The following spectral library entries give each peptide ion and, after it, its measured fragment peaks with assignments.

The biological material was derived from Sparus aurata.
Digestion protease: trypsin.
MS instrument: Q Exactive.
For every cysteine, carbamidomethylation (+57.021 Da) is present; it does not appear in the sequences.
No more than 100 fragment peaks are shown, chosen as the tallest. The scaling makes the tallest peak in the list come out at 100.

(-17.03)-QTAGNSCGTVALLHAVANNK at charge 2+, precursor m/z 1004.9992
<pre>
x=138.054 y=20
x=144.330 y=17
x=147.112 y=28 (y1)
x=159.112 y=9
x=171.111 y=8 (VA internal)
x=172.071 y=10 (GN internal)
x=196.454 y=18
x=202.081 y=9 (NS internal)
x=204.085 y=17
x=226.117 y=15
x=230.076 y=9
x=237.133 y=15
x=238.118 y=13
x=243.107 y=24 (AGN internal)
x=244.091 y=13
x=259.103 y=9 (GNS internal)
x=261.154 y=23 (y2)
x=264.527 y=8
x=266.112 y=22 (b3-H2O)
x=282.888 y=17
x=284.122 y=18 (b3)
x=341.144 y=25 (b4)
x=343.160 y=8
x=357.175 y=7
x=358.171 y=9 (y3-NH3)
x=375.197 y=26 (y3)
x=389.146 y=11
x=410.165 y=15
x=435.267 y=9 (ALLH internal)
x=442.027 y=19
x=446.233 y=69 (y4)
x=455.186 y=44 (b5)
x=506.306 y=15
x=514.227 y=11
x=524.208 y=25 (b6-H2O)
x=534.336 y=8
x=542.175 y=9
x=542.217 y=79 (b6)
x=545.301 y=38 (y5)
x=605.378 y=21
x=616.339 y=50 (y6)
x=622.329 y=7
x=641.229 y=7
x=647.333 y=7
x=671.362 y=9
x=684.237 y=14 (b7-H2O)
x=734.387 y=8 (y14++)
x=734.888 y=10 (y14++ isotope)
x=736.370 y=17 (y7-NH3)
x=742.240 y=8 (b8-NH3)
x=753.395 y=100 (y7)
x=769.393 y=11 (y15-NH3++)
x=773.307 y=9
x=777.903 y=13 (y15++)
x=785.795 y=12
x=825.284 y=14
x=834.924 y=10 (y16++)
x=842.306 y=23 (b9-H2O)
x=843.290 y=13 (b9-NH3)
x=845.067 y=7
x=860.313 y=12 (b9)
x=862.511 y=11
x=863.435 y=9 (y17++)
x=863.934 y=11 (y17++ isotope)
x=866.479 y=48 (y8)
x=899.447 y=8
x=941.370 y=34 (b10-H2O)
x=972.942 y=22
x=973.973 y=8
x=979.564 y=48 (y9)
x=987.472 y=8
x=987.979 y=11
x=995.989 y=14 (precursor-H2O++)
x=996.484 y=37 (precursor-NH3++)
x=1012.401 y=13 (b11-H2O)
x=1012.494 y=10
x=1030.416 y=13 (b11)
x=1033.571 y=14 (y10-NH3)
x=1050.601 y=77 (y10)
x=1091.839 y=11
x=1109.577 y=10
x=1149.671 y=36 (y11)
x=1290.712 y=14 (y13-NH3)
x=1307.736 y=41 (y13)
x=1393.646 y=21 (b14)
x=1450.738 y=11 (y14-NH3)
x=1464.684 y=19 (b15)
x=1467.759 y=23 (y14)
x=1546.745 y=10
x=1554.797 y=14 (y15)
x=1555.795 y=24 (y15 isotope)
x=1563.749 y=26 (b16)
x=1564.746 y=30 (b16 isotope)
x=1634.785 y=11 (b17)
x=1635.802 y=16 (b17 isotope)
x=1740.499 y=8
x=1750.829 y=9
x=1768.129 y=18
x=1800.336 y=8
x=1863.880 y=9
</pre>
How sure: very high, 99%

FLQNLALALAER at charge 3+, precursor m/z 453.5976
<pre>
x=101.071 y=10 (Imm-Q)
x=102.055 y=3 (Imm-E)
x=110.071 y=8
x=112.087 y=3 (Imm-R-NH3)
x=115.086 y=2
x=116.070 y=5
x=120.081 y=50 (Imm-F)
x=129.102 y=3
x=130.086 y=3
x=131.081 y=2
x=147.112 y=3
x=157.108 y=2 (y1-H2O)
x=157.133 y=30 (LA-CO internal)
x=158.092 y=7 (y1-NH3)
x=173.092 y=4 (AE-CO internal)
x=175.118 y=47 (y1)
x=185.128 y=23 (LA internal)
x=200.139 y=3 (NL-CO internal)
x=201.086 y=8 (AE internal)
x=201.123 y=2
x=215.113 y=3 (QN-CO internal)
x=217.133 y=2
x=219.112 y=2
x=225.097 y=4
x=226.081 y=5
x=228.134 y=8 (NL internal)
x=233.164 y=22 (a2)
x=242.149 y=6 (LQ internal)
x=243.108 y=17 (QN internal)
x=244.644 y=4 (y4++)
x=256.165 y=5 (ALA internal)
x=261.159 y=10 (b2)
x=269.123 y=7
x=286.165 y=2
x=287.134 y=8 (y2-NH3)
x=294.678 y=5
x=298.212 y=4 (LAL internal)
x=299.170 y=11 (NLA internal)
x=301.226 y=2
x=304.160 y=12 (y2)
x=308.675 y=2
x=311.170 y=3
x=327.213 y=4
x=332.195 y=4
x=338.181 y=2
x=339.165 y=9
x=340.160 y=6
x=344.194 y=3
x=356.191 y=12 (LQN internal)
x=358.171 y=10 (y3-NH3)
x=375.197 y=77 (y3)
x=382.207 y=2
x=384.187 y=4
x=389.217 y=12 (b3)
x=393.175 y=3
x=410.202 y=9
x=412.254 y=2 (NLAL internal)
x=415.235 y=3
x=427.229 y=3 (QNLA internal)
x=429.211 y=2
x=441.212 y=2
x=446.238 y=4
x=457.279 y=2
x=458.237 y=5
x=469.276 y=3 (LQNL internal)
x=471.255 y=4 (y4-NH3)
x=475.264 y=3 (a4)
x=486.233 y=6 (b4-NH3)
x=488.281 y=78 (y4)
x=494.269 y=2
x=503.260 y=30 (b4)
x=523.286 y=3
x=527.311 y=2
x=529.275 y=2
x=540.242 y=2
x=540.311 y=2
x=541.310 y=3 (y5-H2O)
x=542.294 y=5 (y5-NH3)
x=553.354 y=2
x=555.306 y=3
x=557.270 y=4
x=559.318 y=100 (y5)
x=571.323 y=5
x=574.297 y=3
x=588.349 y=6 (a5)
x=594.315 y=2
x=598.341 y=2
x=599.316 y=5 (b5-NH3)
x=616.343 y=22 (b5)
x=642.358 y=5
x=655.375 y=2 (y6-NH3)
x=659.384 y=3 (a6)
x=670.353 y=10 (b6-NH3)
x=672.401 y=63 (y6)
x=682.397 y=3
x=687.380 y=14 (b6)
x=743.438 y=14 (y7)
x=783.436 y=3 (b7-NH3)
x=800.465 y=2 (b7)
x=856.521 y=2 (y8)
</pre>
How sure: very high, 99%

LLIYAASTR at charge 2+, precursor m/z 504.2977
<pre>
x=70.029 y=1
x=70.065 y=20
x=72.081 y=16
x=74.060 y=4 (Imm-T)
x=75.056 y=13
x=84.045 y=8
x=84.081 y=7
x=86.097 y=100 (Imm-L/I)
x=87.055 y=4
x=88.039 y=5
x=101.071 y=5
x=102.055 y=5
x=104.053 y=4
x=110.071 y=11
x=112.087 y=2 (Imm-R-NH3)
x=113.071 y=1
x=115.086 y=2
x=120.080 y=10
x=127.050 y=3
x=129.065 y=7
x=129.102 y=8
x=130.049 y=3
x=130.086 y=3
x=133.042 y=4
x=136.075 y=11 (Imm-Y)
x=141.065 y=4
x=141.101 y=2
x=143.117 y=2
x=145.060 y=1
x=147.076 y=4
x=147.112 y=7
x=152.033 y=3
x=155.081 y=1
x=155.117 y=2
x=157.096 y=1
x=157.133 y=2
x=158.091 y=4 (y1-NH3)
x=159.075 y=1
x=169.060 y=13
x=169.133 y=4
x=173.055 y=2
x=173.128 y=10
x=175.118 y=11 (y1)
x=183.112 y=4
x=183.148 y=2
x=185.127 y=1
x=186.086 y=26
x=187.143 y=2
x=195.087 y=1
x=197.127 y=2
x=199.070 y=2
x=199.179 y=32 (a2)
x=200.138 y=10
x=201.122 y=6
x=215.138 y=1
x=216.097 y=1
x=217.081 y=4
x=223.081 y=2
x=224.102 y=2
x=227.174 y=29 (b2)
x=228.133 y=4
x=229.117 y=3
x=234.107 y=3
x=235.106 y=2
x=244.164 y=2
x=248.158 y=1
x=249.158 y=7
x=251.120 y=2
x=255.143 y=2
x=261.154 y=1
x=272.170 y=2
x=277.153 y=4
x=288.201 y=1
x=312.165 y=2
x=317.125 y=2
x=328.208 y=2
x=329.191 y=7
x=340.258 y=2 (b3)
x=346.170 y=2 (y3-NH3)
x=348.188 y=3 (IYA internal)
x=363.196 y=2 (y3)
x=394.141 y=1
x=418.993 y=2
x=428.259 y=15
x=434.233 y=6 (y4)
x=462.227 y=1
x=514.202 y=2
x=524.243 y=1
x=531.323 y=1
x=543.285 y=6
x=575.311 y=2
x=595.280 y=2
x=655.410 y=4
x=666.316 y=1
x=668.332 y=27 (y6)
x=688.393 y=1
x=690.353 y=9
x=781.415 y=17 (y7)
x=821.392 y=11
x=894.496 y=2 (y8)
</pre>
How sure: high, 95%

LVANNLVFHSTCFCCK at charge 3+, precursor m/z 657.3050
<pre>
x=136.075 y=49
x=141.101 y=29
x=143.117 y=20
x=147.112 y=47 (y1)
x=157.096 y=10
x=159.075 y=9
x=159.091 y=16
x=169.096 y=21
x=169.132 y=46
x=171.112 y=21
x=172.070 y=9
x=173.127 y=13
x=175.118 y=24
x=183.148 y=9
x=185.091 y=11
x=185.164 y=100 (a2)
x=186.086 y=23
x=186.123 y=42
x=187.143 y=10
x=191.116 y=18
x=197.091 y=14
x=197.127 y=10
x=200.138 y=12
x=201.122 y=24
x=213.086 y=14
x=213.158 y=41 (b2)
x=214.117 y=75
x=215.138 y=15
x=217.135 y=42
x=219.111 y=14
x=226.117 y=9
x=228.133 y=10
x=229.091 y=9
x=237.122 y=17
x=242.148 y=10
x=244.091 y=11
x=244.164 y=15
x=245.131 y=16
x=246.089 y=15
x=248.158 y=15
x=258.089 y=9
x=258.143 y=11
x=272.174 y=16
x=273.118 y=12
x=284.195 y=12 (b3)
x=285.154 y=10
x=300.129 y=25
x=300.169 y=9
x=307.141 y=17 (y2)
x=327.201 y=14
x=335.191 y=13
x=345.157 y=13
x=359.172 y=22
x=378.177 y=12
x=413.213 y=15
x=439.675 y=36
x=444.248 y=10
x=508.235 y=39
x=543.346 y=12
x=548.263 y=23
x=606.828 y=51
x=621.262 y=14
x=661.345 y=14
x=667.263 y=11
x=688.357 y=16
x=699.860 y=35
x=756.401 y=43
x=759.420 y=23
x=762.387 y=11
x=776.373 y=29
x=781.292 y=16
x=785.380 y=11
x=803.385 y=23
x=805.930 y=9
x=828.894 y=18
x=829.397 y=21
x=862.957 y=15
x=875.315 y=9 (y6)
x=877.396 y=51
x=878.335 y=49
x=878.931 y=9
x=879.363 y=29
x=887.490 y=14
x=906.464 y=20
x=918.409 y=16
x=929.410 y=10
x=929.529 y=15
x=962.347 y=29 (y7)
x=1002.522 y=10
x=1014.468 y=9
x=1015.462 y=57
x=1030.570 y=19
x=1071.475 y=12
x=1099.401 y=25 (y8)
x=1212.649 y=34
x=1246.474 y=35 (y9)
x=1271.594 y=11
x=1345.542 y=11 (y10)
x=1398.717 y=13
x=1399.717 y=14
</pre>
How sure: very high, 99%